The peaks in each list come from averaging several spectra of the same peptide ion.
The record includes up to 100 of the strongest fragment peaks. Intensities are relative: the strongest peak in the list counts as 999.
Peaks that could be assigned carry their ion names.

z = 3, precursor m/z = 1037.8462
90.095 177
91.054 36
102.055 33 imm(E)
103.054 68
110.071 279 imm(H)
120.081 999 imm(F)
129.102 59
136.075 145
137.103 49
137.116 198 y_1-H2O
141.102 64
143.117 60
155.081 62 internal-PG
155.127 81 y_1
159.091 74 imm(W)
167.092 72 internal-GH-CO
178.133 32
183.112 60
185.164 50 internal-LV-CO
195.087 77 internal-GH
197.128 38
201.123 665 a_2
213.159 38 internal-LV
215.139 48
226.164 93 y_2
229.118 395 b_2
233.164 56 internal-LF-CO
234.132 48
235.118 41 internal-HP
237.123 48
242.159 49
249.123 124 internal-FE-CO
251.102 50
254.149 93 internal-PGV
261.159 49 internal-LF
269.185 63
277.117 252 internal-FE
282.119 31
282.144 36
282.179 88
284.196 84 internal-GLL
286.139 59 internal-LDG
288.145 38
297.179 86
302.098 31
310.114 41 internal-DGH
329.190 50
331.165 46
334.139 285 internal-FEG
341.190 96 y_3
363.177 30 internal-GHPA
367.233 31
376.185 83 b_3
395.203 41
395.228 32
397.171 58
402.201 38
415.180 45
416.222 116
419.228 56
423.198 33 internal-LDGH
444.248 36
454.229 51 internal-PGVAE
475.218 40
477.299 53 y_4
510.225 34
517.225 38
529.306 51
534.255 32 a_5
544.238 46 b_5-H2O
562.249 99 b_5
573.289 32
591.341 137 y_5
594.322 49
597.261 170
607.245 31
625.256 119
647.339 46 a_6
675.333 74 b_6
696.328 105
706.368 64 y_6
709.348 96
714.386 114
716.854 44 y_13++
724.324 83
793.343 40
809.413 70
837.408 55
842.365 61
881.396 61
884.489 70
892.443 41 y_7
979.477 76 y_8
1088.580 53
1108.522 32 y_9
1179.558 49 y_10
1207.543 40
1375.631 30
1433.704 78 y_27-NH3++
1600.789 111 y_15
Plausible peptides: {"DLFEGLLVSDLDGHPAPGVAESWDNK(+8)DAK(+8)": 0.99}
Modifications: a heavy SILAC label on K26 and a heavy SILAC label on K29
Calculated monoisotopic mass: 3110.5168 Da
From protein: Periplasmic oligopeptide-binding protein OppA (oppA, P23843)
Species: Escherichia coli

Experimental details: The sample originates from Escherichia coli. The spectra were recorded with HCD fragmentation.